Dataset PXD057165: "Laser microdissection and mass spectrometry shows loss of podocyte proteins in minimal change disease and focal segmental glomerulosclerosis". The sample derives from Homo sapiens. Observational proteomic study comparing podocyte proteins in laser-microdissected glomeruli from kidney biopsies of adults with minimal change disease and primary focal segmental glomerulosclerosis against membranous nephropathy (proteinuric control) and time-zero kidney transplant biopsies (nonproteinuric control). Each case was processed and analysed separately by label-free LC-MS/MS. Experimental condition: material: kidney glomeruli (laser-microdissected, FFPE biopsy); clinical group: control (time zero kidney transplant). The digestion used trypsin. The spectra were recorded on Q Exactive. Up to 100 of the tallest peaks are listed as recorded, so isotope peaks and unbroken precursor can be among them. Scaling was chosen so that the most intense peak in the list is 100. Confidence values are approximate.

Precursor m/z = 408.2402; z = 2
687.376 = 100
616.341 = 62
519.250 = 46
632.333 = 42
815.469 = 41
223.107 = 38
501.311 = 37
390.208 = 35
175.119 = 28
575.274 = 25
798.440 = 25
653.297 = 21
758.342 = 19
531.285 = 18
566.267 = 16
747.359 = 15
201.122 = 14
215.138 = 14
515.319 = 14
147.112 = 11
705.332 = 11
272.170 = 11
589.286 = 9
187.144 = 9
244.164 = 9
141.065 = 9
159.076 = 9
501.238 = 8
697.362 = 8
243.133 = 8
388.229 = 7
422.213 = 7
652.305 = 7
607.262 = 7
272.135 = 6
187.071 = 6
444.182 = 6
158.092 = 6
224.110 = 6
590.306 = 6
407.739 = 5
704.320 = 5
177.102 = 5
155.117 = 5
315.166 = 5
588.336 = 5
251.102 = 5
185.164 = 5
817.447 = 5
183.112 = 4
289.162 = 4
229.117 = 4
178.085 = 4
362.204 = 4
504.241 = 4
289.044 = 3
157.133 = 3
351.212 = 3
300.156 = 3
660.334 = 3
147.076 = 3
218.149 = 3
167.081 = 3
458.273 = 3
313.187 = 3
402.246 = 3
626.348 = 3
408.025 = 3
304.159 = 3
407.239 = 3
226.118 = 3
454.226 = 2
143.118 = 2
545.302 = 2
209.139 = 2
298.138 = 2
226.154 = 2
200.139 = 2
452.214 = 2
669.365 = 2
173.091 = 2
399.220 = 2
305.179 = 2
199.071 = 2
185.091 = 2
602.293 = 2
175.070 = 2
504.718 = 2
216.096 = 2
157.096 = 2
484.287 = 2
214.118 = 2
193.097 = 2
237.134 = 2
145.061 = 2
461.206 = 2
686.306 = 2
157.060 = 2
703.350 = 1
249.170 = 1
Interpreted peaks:
175.12	y1 +R
289.16	y2 +N
388.23	y3 +V
501.31	y4 +L
616.34	y5 +D
687.38	y6 +A
200.14	b2 +KA
315.17	b3 +D
158.09	y1-NH3
272.14	y2-NH3
484.29	y4-NH3
669.37	y6-H2O
183.11	b2-NH3
298.14	b3-NH3
815.47	precursor
300.16	internal ADL
399.22	internal ADLV
Ranking:
1. KADLVNR (prob. 99%)
Mods: none; Matched intensity: 33%; Bond coverage: 6 of 6; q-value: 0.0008; Protein's organism: Homo sapiens